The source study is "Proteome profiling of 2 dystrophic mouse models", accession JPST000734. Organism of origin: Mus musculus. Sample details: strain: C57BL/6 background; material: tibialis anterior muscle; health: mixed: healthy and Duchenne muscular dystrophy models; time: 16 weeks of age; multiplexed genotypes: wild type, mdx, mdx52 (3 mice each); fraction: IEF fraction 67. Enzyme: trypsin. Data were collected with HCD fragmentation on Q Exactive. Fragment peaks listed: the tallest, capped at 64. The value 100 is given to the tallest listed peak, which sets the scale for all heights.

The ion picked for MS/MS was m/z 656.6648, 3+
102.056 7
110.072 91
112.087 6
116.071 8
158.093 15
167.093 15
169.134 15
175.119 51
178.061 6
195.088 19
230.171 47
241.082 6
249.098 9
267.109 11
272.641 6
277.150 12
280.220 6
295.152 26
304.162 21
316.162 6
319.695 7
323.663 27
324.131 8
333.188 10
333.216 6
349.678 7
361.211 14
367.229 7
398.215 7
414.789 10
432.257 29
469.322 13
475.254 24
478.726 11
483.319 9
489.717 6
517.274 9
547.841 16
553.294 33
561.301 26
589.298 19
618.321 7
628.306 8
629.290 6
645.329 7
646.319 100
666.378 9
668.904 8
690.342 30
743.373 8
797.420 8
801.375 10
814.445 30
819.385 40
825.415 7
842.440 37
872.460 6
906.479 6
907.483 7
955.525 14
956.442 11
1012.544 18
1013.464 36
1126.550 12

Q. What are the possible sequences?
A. [TMT6plex]-MNNGPVLGHEEEVGTR (0.99)

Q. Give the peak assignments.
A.
102.056 → imm. E
110.072 → imm. H
112.087 → imm. R-NH3
158.093 → y1-NH3
167.093 → int(GH-CO)
175.119 → y1
195.088 → int(GH)
230.171 → intact tag
249.098 → int(HE-H2O)
267.109 → int(HE)
272.641 → y5-NH3++
316.162 → y3-NH3
324.131 → int(GHE)
333.188 → y3
333.216 → a1
361.211 → b1
432.257 → y4
475.254 → b2
478.726 → y8++
561.301 → y5
589.298 → b3
618.321 → a4
628.306 → b4-H2O
629.290 → b4-NH3
646.319 → b4
690.342 → y6
743.373 → b5
801.375 → y7-H2O
814.445 → a6
819.385 → y7
825.415 → b6-NH3
842.440 → b6
955.525 → b7
956.442 → y8
1012.544 → b8
1013.464 → y9
1126.550 → y10

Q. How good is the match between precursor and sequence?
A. -0.4 ppm, based on a calculated m/z of 656.6651.